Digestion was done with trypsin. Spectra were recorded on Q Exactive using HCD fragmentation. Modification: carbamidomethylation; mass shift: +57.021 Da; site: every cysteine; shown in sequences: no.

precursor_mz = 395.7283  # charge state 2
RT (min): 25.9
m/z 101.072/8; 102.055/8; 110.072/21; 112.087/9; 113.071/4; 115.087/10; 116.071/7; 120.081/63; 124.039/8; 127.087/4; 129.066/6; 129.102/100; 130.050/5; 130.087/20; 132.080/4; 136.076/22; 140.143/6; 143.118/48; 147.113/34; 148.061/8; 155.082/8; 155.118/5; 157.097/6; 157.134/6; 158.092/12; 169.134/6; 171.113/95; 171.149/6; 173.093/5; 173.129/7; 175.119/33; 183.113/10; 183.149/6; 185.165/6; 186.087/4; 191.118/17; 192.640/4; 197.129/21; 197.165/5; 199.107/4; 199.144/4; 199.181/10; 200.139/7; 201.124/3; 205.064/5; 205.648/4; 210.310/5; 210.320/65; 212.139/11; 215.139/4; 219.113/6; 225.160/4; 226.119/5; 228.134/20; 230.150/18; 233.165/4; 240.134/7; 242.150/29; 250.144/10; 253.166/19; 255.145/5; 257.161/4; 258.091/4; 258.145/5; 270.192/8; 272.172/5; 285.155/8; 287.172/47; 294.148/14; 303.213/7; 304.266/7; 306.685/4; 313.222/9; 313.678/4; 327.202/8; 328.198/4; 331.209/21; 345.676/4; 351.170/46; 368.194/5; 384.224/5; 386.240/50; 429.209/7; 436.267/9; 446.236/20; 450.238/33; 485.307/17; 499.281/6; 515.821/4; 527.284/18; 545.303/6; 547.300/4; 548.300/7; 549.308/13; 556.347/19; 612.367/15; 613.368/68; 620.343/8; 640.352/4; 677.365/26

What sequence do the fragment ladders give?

Precursor at m/z 395.7283 and 2+, hence neutral mass 789.442 Da.

Take water plus a proton (19.018) as the start and read the y series from the C-terminus:
y1 147.113: +128.095 = K
y2 294.148: +147.035 = M(+15.99)
y3 351.170: +57.022 = G
y4 450.238: +99.068 = V
y5 549.308: +99.070 = V
y6 620.343: +71.035 = A
y7 677.365: +57.022 = G
Going from the last y ion to the whole peptide (MH+): 113.08 = L/I

b series, N-terminal end first, starting from the mass of a proton (1.007):
b2 171.113: +170.106 = a gap (could be A + V, or G + L/I, in either order)
b3 242.150: +71.037 = A

The spectrum is assigned to LGAVVGM[Oxidation]K, calculated mass 789.442 Da. These steps cannot tell L from I.

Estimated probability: 99%
Identified fragments: 129.102 y1-H2O | 171.113 b2 | 613.368 y7-CH4SO | 386.240 y4-CH4SO | 143.118 a2 | 287.172 y3-CH4SO | 351.170 y3 | 147.113 y1 | 450.238 y4 | 242.150 b3 | 677.365 y7 | 130.087 y1-NH3 | 228.134 int GAV | 556.347 y6-CH4SO | 230.150 y2-CH4SO | 485.307 y5-CH4SO | 294.148 y2 | 549.308 y5 | 620.343 y6 | 327.202 int GAVV